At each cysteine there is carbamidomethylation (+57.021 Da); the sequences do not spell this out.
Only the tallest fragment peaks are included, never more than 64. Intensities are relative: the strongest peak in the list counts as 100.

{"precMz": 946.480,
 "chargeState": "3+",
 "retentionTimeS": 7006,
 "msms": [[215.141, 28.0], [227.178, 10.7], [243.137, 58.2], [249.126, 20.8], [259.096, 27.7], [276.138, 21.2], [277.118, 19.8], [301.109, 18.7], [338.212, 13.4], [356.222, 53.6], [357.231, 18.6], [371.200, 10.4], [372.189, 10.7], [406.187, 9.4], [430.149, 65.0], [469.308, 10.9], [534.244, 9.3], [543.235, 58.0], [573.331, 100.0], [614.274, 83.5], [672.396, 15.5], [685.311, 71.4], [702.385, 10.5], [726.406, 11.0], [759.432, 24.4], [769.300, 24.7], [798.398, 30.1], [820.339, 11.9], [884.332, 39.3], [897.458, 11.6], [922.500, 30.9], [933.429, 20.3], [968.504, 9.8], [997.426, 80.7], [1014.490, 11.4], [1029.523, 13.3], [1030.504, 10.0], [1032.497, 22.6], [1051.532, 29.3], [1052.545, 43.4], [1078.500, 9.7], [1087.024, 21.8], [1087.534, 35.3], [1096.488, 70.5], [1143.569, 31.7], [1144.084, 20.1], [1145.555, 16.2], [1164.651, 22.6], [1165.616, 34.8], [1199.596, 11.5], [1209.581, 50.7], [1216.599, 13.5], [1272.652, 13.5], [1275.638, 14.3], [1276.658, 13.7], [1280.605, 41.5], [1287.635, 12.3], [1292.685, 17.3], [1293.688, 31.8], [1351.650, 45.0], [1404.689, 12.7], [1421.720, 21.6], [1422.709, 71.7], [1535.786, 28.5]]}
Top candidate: EFFQIDGYVTDHIEVVQDHSALFK
How sure: fairly confident, 90%
Modified residues: none
Theoretical neutral mass: 2836.3708 Da
Bond coverage: 6 of 23
Protein: KIF-binding protein (KIFBP, Q96EK5)
Position in protein: 408-431
Precursor neutral mass: 2836.418 Da
Assignments: {"249.126": "a2", "277.118": "b2", "534.244": "b4-H2O", "702.385": "y6", "820.339": "b7-NH3", "1029.523": "y18^2", "1078.500": "y19-NH3^2", "1087.024": "y19^2", "1087.534": "y19^2 M+1", "1143.569": "y20^2", "1272.652": "y11"}

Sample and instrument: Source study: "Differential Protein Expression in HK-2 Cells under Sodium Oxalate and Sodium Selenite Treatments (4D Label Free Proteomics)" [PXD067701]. This one is from Homo sapiens. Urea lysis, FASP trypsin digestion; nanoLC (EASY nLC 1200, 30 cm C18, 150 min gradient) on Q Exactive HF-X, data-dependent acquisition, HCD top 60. Sample details: strain: HK-2; material: cells. The protease used was trypsin. Fragmented using HCD.